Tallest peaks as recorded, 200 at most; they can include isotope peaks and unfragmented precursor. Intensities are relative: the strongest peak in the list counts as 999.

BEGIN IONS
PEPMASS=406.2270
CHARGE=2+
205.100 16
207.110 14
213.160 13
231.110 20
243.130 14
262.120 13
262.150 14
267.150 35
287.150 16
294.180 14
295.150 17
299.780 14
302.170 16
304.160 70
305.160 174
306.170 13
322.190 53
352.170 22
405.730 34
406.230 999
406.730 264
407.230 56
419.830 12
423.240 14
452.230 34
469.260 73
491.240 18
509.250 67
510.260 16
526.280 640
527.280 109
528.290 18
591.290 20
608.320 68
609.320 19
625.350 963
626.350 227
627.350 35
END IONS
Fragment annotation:
322.190 → y2 +FR
469.260 → y3 +F
526.280 → y4 +G
625.350 → y5 +V
305.160 → y2-NH3
452.230 → y3-NH3
509.250 → y4-NH3
608.320 → y5-NH3
406.230 → prec^2
406.730 → prec^2+i
407.230 → prec^2+2i
527.280 → y4+i
609.320 → y5-NH3+i
626.350 → y5+i
627.350 → y5+2i
Candidates, best first:
1. SVVGFFR, confident, 99%
Modifications: none
Theoretical neutral mass: 810.4388 Da
Backbone bonds with an ion: 4 of 6
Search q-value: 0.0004
From protein: Protein disulfide-isomerase A3 (Pdia3, P11598)
Residues: 155-161
Measured neutral mass: 810.439 Da
Termini: one end was not made by the enzyme

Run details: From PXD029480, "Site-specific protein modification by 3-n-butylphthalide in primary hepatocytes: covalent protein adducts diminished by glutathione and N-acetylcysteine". The analysed material came from Rattus norvegicus. The study compares the hepatotoxicity of 3-n-butylphthalide and its major metabolites in primary human and rat hepatocytes, and maps covalent protein adducts formed by the reactive metabolite 3-OH-NBP. It also tests whether glutathione or N-acetylcysteine reduces these adducts. The single deposited run appears to be a control sample from rat hepatocytes. Proteins were digested with trypsin. MS instrument: Q Exactive HF-X.